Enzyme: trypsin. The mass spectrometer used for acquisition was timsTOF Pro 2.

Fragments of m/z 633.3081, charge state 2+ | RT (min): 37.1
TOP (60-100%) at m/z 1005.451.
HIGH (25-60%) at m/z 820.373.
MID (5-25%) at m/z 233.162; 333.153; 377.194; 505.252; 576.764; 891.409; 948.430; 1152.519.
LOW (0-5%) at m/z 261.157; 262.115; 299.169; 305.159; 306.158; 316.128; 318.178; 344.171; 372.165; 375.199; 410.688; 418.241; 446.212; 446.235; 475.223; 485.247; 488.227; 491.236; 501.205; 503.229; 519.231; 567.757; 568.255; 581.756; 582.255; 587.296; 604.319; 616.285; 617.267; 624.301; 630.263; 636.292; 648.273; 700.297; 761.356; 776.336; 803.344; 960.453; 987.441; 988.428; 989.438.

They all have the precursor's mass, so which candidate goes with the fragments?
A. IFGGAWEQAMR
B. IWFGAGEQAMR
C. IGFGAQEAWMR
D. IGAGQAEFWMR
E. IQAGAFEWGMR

A - IFGGAWEQAMR. The number of matched b and y ions is 18 for A, 7 for B, 12 for C, 5 for D and 4 for E.

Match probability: 99%
Marked peaks: a2 233.16, b2 261.16, int(FGG) 262.12, y2 306.16, int(WE) 316.13, b3 318.18, int(FGGA) 333.15, int(GGAW) 372.17, b4 375.20, y3 377.19, y6²⁺ 410.69, a5 418.24, y7²⁺ 446.21, b5 446.24, y4-NH3 488.23, y9²⁺ 503.23, y4 505.25, y10-H2O²⁺ 567.76, y10-NH3²⁺ 568.26, y10²⁺ 576.76, y5-H2O 616.29, y5-NH3 617.27, precursor-H2O²⁺ 624.30, b7 761.36, y6-NH3 803.34, y6 820.37, y7 891.41, y8 948.43, b9 960.45, y9-H2O 987.44, y9-NH3 988.43, y9-NH3 M+1 989.44, y9 1005.45, y10 1152.52